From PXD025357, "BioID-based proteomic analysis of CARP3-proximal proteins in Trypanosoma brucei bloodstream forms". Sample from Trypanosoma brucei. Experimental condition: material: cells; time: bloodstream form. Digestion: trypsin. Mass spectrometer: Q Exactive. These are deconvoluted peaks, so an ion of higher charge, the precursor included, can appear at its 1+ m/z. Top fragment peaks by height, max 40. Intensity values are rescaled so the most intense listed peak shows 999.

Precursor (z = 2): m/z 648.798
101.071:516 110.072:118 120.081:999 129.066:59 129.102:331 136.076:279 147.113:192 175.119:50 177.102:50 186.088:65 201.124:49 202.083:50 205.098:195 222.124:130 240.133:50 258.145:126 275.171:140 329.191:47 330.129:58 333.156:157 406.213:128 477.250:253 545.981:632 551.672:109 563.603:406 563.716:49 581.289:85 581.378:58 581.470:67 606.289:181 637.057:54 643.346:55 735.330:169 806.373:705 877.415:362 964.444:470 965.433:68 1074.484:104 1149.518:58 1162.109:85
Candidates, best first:
1) FGQSAAEEAMQK, 99%
Elemental formula: C54H85N15O20S
Protein: Uncharacterized protein (TB927.1.2750, Q4GYU7)
Organism: Trypanosoma brucei
Order taken from the database: none
Fragment ions:
mz,ion
147.11,y1
275.17,y2
406.21,y3
477.25,y4
606.29,y5
735.33,y6
806.37,y7
877.42,y8
964.44,y9
1149.52,y11
205.10,b2
333.16,b3
129.10,y1-H2O
258.15,y2-NH3
1074.48,y10-H2O
177.10,a2
186.09,int(GQ)
330.13,int(AEE)
101.07,immonium Q
120.08,immonium F